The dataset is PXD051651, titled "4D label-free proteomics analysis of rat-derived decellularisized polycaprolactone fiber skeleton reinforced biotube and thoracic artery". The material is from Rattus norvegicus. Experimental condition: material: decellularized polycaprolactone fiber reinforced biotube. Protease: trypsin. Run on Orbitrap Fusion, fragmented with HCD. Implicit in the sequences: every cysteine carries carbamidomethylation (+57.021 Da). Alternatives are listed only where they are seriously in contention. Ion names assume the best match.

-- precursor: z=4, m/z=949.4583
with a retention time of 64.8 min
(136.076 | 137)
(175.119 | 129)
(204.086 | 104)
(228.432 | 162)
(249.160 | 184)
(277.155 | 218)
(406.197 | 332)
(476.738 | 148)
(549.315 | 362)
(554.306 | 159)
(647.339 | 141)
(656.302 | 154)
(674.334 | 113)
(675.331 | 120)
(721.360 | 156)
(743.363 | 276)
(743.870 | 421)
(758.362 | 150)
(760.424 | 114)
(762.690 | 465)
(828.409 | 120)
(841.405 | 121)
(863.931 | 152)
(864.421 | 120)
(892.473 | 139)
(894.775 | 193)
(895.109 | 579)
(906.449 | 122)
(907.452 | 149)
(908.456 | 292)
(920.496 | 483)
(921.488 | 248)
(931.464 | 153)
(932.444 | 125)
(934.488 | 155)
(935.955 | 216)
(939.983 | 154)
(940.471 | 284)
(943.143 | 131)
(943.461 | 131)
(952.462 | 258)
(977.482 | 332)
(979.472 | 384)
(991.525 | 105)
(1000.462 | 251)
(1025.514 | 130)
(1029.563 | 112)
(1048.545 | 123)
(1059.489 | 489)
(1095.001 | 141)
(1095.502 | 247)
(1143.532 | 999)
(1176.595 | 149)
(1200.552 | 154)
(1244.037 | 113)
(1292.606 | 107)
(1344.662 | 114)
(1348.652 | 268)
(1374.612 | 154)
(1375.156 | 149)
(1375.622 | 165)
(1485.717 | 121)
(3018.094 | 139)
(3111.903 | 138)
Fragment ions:
  175.119 y1+
  674.334 y5+
  1000.462 y8+
  758.362 y12++
  907.452 y15++
  935.955 y16++
  979.472 y17++
  1059.489 y18++
  1095.001 y19++
  1143.532 y20++
  762.690 y20+++
  1200.552 y21++
  1374.612 y25++
  277.155 b2+
  406.197 b3+
  647.339 b5+
  760.424 b6+
  934.488 b8+
  1029.563 b9-H2O+
  249.160 a2+
  136.076 Imm-Y
  1095.502 y19++ isotope
Candidate sequences: {"LYEIQLSSISSSSNPACSGANICQVKPNDQHFSR": "highly likely"}
Chemical formula: C159H252N48O56S2 | Calculated mass: 3793.7788 Da | Precursor error: +6.7 ppm | Matched intensity: 40% | Bonds covered: 17 of 33 | Termini: one end was not made by the enzyme | Residues the ladder does not order: L1-Y2, I4-Q5, A20-I22, C23-K26, P27-D29, Q30-S33